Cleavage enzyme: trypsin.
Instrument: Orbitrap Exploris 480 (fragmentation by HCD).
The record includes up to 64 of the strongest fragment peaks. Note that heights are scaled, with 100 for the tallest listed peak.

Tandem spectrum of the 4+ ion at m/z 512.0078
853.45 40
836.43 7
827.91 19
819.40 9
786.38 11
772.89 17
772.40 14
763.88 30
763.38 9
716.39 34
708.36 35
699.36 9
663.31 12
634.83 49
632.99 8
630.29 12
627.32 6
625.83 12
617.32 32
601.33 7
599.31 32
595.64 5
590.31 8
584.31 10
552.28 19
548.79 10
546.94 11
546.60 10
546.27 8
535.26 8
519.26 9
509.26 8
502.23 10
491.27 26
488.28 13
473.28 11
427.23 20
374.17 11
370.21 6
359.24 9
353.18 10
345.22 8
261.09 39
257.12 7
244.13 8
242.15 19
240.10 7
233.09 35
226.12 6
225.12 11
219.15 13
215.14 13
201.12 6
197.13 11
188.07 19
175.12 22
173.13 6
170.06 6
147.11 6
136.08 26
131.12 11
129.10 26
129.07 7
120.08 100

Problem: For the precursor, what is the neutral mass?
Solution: The calculation (m/z − 1.00728) × 4 returns 2044.002 Da.

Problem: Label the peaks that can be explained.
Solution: y1 = 175.12, y3 = 359.24, y4 = 488.28, y5 = 617.32, y6 = 716.39, y7 = 853.45, y7^2 = 427.23, y8^2 = 491.27, y9^2 = 548.79, y10^2 = 599.31, y11^2 = 634.83, y12^2 = 708.36, y13^2 = 772.40, y14^2 = 836.43, y15^3 = 595.64, b2 = 261.09, b3 = 374.17, b4 = 502.23, b5 = 630.29, y6-NH3 = 699.36, y10-H2O^2 = 590.31, y11-H2O^2 = 625.83, y13-H2O^2 = 763.38, y13-NH3^2 = 763.88, y14-NH3^2 = 827.91, a2 = 233.09, internal LQ = 242.15, internal DK = 244.13, internal QQ = 257.12, internal LQQ = 370.21, immonium F = 120.08

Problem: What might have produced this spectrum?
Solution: MELQQFATDKHVEEALR
Est. probability: 0.99

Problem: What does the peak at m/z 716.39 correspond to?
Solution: The peak at m/z 716.39 is the ion y6, which here means the last 6 residues (VEEALR), charge 1+.

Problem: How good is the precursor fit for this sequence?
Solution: Expected m/z 512.0085; deviation -1.3 ppm.

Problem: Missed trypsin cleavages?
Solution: Count: 1. Location: after K10.

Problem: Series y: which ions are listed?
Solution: y1, y3, y4, y5, y6, y7, y8, y9, y10, y11, y12, y13, y14 and y15.